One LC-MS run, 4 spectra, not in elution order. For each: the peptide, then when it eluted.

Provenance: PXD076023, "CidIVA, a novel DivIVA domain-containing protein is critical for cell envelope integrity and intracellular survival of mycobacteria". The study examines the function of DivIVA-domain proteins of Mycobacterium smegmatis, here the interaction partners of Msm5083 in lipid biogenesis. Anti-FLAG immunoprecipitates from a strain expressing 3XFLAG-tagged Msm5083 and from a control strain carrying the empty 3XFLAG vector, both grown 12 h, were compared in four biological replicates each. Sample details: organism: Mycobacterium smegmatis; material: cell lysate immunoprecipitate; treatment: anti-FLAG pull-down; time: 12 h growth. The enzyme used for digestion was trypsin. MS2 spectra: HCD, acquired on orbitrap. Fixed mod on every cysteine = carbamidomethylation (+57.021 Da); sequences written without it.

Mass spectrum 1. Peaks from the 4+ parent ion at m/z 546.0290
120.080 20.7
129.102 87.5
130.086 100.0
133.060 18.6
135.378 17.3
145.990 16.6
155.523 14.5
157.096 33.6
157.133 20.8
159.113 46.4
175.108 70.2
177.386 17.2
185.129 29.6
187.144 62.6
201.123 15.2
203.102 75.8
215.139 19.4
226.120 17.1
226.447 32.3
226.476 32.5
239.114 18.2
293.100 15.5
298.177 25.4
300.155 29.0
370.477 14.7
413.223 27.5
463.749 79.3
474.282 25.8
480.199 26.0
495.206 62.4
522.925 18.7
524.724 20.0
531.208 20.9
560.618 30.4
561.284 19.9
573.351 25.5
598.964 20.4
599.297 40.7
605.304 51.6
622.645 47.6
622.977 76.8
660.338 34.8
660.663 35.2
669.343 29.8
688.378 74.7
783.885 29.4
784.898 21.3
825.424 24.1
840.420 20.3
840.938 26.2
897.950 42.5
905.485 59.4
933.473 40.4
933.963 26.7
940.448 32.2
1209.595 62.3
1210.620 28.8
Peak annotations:
474.28: y3+
573.35: y4+
688.38: y5+
825.42: y6+
413.22: y6++
463.75: y7++
1209.60: y10+
605.30: y10++
669.34: y11++
783.89: y13++
522.93: y13+++
840.42: y14++
560.62: y14+++
897.95: y15++
598.96: y15+++
933.47: y16++
622.65: y16+++
660.34: y17+++
203.10: b2+
298.18: b3-H2O+
175.11: a2+
157.13: internal-IA-CO
185.13: internal-IA
187.14: internal-TI-CO
215.14: internal-TI
239.11: internal-TH
300.16: internal-IAD
599.30: y15+++ isotope
622.98: y16+++ isotope
Ranking:
- TTIADLNDKPADTHDVWLR (confident, 99%)
tR = 35.5 min

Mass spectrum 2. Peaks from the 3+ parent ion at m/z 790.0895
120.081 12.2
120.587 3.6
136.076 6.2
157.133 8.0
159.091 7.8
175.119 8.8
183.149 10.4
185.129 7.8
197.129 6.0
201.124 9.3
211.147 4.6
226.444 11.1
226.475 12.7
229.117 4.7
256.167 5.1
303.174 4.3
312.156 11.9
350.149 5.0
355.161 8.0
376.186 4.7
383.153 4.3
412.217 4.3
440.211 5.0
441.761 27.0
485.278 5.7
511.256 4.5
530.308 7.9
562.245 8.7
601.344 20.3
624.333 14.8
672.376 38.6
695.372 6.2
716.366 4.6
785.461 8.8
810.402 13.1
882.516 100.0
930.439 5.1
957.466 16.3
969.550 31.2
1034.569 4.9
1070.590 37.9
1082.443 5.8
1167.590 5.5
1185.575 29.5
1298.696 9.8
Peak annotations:
175.12: y1+
303.17: y2+
530.31: y4+
601.34: y5+
672.38: y6+
785.46: y7+
882.52: y8+
441.76: y8++
969.55: y9+
485.28: y9++
1070.59: y10+
1298.70: y12+
185.13: b2+
256.17: b3+
624.33: b7+
695.37: b8+
810.40: b9+
957.47: b10+
1185.58: b12+
1167.59: b12-H2O+
157.13: a2+
201.12: internal-ID-CO
229.12: internal-ID
312.16: internal-PDV
376.19: internal-DFI
120.08: immonium F
Ranking:
- IAAGPDVADFIDITSPIAANIQR (confident, 99%)
tR = 54.7 min

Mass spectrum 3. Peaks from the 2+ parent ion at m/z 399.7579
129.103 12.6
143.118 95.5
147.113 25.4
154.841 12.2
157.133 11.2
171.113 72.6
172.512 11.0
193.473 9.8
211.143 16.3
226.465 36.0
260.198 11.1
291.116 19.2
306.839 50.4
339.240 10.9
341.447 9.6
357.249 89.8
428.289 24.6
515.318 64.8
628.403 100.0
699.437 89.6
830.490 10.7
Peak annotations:
147.11: y1+
260.20: y2+
357.25: y3+
428.29: y4+
515.32: y5+
628.40: y6+
699.44: y7+
171.11: b2+
129.10: y1-H2O+
339.24: y3-H2O+
143.12: a2+
211.14: internal-PL
Ranking:
- VALSAPLK (confident, 99%)
tR = 24.8 min

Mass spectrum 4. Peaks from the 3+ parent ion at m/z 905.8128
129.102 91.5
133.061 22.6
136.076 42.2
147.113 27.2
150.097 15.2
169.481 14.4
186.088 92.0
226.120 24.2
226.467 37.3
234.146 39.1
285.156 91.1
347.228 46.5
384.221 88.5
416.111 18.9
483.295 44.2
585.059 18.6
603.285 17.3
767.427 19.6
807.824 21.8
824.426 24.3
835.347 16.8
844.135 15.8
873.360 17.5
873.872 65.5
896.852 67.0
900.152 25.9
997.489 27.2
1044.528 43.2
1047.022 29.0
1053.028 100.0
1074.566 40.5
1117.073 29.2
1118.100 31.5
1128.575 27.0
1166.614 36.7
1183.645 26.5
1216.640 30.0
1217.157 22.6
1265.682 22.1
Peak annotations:
147.11: y1+
234.15: y2+
347.23: y3+
1183.65: y10+
824.43: y14++
1053.03: y19++
1117.07: y20++
1166.61: y21++
1265.68: y23++
186.09: b2+
285.16: b3+
384.22: b4+
483.30: b5+
997.49: b19++
1047.02: b20++
1128.58: b21++
129.10: y1-H2O+
1044.53: y19-NH3++
900.15: precursor-NH3+++
136.08: immonium Y
Ranking:
- GQVVVKPGTTTPHTEFEGQVYILSK (confident, 99%)
tR = 37.0 min